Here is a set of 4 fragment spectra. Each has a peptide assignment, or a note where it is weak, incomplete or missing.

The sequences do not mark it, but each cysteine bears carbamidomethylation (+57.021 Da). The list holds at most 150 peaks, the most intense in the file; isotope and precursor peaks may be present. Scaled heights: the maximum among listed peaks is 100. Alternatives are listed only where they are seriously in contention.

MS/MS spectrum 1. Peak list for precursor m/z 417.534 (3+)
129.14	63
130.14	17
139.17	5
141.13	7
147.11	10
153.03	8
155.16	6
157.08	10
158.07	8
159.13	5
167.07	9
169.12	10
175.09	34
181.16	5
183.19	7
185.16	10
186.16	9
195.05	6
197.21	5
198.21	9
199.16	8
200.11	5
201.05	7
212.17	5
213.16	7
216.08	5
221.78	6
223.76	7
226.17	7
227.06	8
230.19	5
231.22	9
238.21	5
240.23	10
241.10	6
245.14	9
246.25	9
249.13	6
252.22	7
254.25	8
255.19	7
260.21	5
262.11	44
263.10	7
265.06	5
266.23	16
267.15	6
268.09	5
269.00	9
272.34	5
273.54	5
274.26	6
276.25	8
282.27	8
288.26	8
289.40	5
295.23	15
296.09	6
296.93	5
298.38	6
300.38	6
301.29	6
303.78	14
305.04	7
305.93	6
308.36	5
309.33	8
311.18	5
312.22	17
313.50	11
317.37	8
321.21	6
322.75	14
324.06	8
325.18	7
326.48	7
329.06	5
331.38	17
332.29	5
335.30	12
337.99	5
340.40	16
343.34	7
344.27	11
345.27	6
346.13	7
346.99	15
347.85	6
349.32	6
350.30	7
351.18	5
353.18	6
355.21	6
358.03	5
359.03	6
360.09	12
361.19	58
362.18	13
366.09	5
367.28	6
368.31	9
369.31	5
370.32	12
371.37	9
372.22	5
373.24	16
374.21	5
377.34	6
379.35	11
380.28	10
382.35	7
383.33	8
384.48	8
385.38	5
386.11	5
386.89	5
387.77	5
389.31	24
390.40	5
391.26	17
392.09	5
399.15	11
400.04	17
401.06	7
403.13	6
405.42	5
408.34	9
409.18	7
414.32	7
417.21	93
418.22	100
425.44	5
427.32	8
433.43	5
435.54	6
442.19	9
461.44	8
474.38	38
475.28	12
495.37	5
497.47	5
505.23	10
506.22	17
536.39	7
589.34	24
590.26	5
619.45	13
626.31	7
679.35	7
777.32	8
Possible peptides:
1) KHS[Phospho]QTDLVSR | possible, 55%
2) KHSQT[Phospho]DLVSR | possible, 45%
The peaks do not settle the modification site.
What each peak is under the best match:
175.09 y1
181.16 y3^2+
262.11 y2
266.23 b2
361.19 y3
362.18 y3 isotope
389.31 b6^2+
474.38 y4
475.28 y4 isotope
495.37 b8^2+
589.34 y5
590.26 y5 isotope
777.32 b6

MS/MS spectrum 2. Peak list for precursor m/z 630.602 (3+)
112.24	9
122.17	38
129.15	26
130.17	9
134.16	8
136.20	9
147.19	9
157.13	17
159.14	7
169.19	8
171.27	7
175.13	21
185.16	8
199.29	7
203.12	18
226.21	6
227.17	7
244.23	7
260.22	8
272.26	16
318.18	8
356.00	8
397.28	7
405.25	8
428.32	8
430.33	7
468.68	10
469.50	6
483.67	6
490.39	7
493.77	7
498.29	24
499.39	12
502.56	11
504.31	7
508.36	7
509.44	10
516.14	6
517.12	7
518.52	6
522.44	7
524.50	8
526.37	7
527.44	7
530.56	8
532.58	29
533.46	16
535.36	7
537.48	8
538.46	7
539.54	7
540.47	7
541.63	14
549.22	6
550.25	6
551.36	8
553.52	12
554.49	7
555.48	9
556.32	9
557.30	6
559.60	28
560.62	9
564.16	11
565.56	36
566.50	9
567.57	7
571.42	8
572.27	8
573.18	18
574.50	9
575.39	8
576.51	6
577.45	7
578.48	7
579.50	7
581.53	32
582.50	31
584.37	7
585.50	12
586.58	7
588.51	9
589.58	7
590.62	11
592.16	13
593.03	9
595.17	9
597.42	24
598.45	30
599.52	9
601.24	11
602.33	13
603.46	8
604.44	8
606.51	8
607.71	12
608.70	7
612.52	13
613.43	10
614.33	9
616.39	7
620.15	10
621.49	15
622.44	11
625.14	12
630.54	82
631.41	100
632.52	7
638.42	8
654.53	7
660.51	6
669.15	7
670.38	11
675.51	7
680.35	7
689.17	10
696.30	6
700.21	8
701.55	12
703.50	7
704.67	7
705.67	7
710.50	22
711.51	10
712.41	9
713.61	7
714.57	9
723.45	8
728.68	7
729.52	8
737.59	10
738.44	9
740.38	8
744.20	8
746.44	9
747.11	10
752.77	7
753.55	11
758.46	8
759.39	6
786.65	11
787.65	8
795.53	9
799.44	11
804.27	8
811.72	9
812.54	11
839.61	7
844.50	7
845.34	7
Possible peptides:
1) SDDSKSS[Phospho]S[Phospho]PELVTHLK | possible, 50%
2) SDDSKS[Phospho]SS[Phospho]PELVTHLK | unlikely, 35%
3) SDDS[Phospho]KSSS[Phospho]PELVTHLK | unlikely, 10%
The peaks do not settle the modification site.
What each peak is under the best match:
129.15 y1-H2O
147.19 y1
175.13 a2
203.12 b2
260.22 y2
318.18 b3
397.28 y3
405.25 b4
498.29 y4
526.37 b9^2+
597.42 y5
710.50 y6
711.51 y6 isotope
839.61 y7
844.50 y14^2+

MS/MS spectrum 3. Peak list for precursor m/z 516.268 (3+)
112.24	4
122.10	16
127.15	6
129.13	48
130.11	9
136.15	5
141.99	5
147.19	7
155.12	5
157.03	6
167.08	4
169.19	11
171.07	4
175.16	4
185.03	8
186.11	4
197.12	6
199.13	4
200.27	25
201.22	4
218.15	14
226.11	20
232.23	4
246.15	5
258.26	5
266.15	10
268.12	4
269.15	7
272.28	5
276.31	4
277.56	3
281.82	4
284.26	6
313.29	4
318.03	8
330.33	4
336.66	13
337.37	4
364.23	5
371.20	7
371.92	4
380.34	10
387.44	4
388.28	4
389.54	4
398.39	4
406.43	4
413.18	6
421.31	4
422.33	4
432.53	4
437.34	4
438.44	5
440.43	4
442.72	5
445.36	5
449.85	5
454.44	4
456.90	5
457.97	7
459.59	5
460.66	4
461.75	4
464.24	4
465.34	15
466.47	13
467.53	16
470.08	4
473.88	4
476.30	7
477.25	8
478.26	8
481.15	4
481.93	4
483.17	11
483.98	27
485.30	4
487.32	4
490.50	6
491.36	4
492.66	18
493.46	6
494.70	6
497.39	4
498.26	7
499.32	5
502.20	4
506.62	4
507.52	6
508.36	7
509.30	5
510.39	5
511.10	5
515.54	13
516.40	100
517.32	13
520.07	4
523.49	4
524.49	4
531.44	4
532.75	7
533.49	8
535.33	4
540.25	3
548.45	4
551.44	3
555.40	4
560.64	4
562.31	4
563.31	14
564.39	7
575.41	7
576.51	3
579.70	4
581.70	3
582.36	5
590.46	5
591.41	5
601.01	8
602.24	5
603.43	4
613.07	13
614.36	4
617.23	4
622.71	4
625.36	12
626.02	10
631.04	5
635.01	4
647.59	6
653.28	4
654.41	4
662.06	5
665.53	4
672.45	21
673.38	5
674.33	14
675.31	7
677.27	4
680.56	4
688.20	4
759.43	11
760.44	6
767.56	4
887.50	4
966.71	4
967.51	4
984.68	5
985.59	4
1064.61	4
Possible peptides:
1) AKS[Phospho]PVPKSPVEEAK | probable, 95%
Bond coverage: 11 of 13
What each peak is:
129.13 y1-H2O
147.19 y1
200.27 b2
218.15 y2
281.82 b6-H3PO4^2+
380.34 y7^2+
389.54 b8-H3PO4^2+
464.24 b4
465.34 b5-H3PO4
467.53 b13^3+
476.30 y4
483.98 prec-H3PO4^3+
492.66 y13^3+ or y9^2+
562.31 b6-H3PO4
563.31 b5
575.41 y5
601.01 b11^2+
672.45 y6
673.38 y6 isotope
759.43 y7
760.44 y7 isotope
887.50 y8
984.68 y9

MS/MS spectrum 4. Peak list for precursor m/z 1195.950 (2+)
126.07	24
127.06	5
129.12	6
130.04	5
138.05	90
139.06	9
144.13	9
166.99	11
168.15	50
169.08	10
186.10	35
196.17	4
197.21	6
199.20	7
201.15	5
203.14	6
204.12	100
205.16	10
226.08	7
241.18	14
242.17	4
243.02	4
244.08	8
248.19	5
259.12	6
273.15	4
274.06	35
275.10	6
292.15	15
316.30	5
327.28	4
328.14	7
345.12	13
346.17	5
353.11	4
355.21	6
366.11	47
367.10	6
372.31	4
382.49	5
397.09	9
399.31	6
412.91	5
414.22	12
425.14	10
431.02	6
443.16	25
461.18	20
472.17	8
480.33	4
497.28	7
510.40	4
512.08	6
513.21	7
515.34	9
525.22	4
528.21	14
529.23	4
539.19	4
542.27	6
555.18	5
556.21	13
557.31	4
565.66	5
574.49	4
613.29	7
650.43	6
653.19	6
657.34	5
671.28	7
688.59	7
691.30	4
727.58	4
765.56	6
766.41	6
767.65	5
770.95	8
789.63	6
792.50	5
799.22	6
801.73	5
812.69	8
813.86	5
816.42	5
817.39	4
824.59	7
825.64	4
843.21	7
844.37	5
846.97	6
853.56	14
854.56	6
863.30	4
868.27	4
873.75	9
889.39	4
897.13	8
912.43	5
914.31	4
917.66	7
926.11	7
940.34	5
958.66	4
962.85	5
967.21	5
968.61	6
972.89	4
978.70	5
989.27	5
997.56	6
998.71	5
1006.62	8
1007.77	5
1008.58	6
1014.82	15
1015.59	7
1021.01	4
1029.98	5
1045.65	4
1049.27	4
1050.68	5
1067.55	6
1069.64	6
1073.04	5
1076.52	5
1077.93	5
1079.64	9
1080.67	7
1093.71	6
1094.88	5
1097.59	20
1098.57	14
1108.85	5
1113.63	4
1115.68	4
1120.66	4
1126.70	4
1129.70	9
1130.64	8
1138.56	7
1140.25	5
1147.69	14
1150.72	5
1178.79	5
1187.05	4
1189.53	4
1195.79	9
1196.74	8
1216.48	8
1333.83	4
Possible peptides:
1) EESDIDQNQSDDGDTETS[Phospho]PTK | probable, 95%
Bond coverage: 6 of 20
What each peak is:
241.18 b2-H2O
248.19 y2
259.12 b2
345.12 y3
414.22 y4-H3PO4
443.16 b4-H2O
461.18 b4
512.08 y4
515.34 y5-H3PO4
556.21 b5-H2O
557.31 b5-H2O isotope
613.29 y5
671.28 b6-H2O
799.22 b7-H2O
914.31 b8-NH3

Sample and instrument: The sample was taken from Homo sapiens. These spectra were measured on Orbitrap Fusion Lumos. Expect fragment mass errors of up to 0.5 m/z.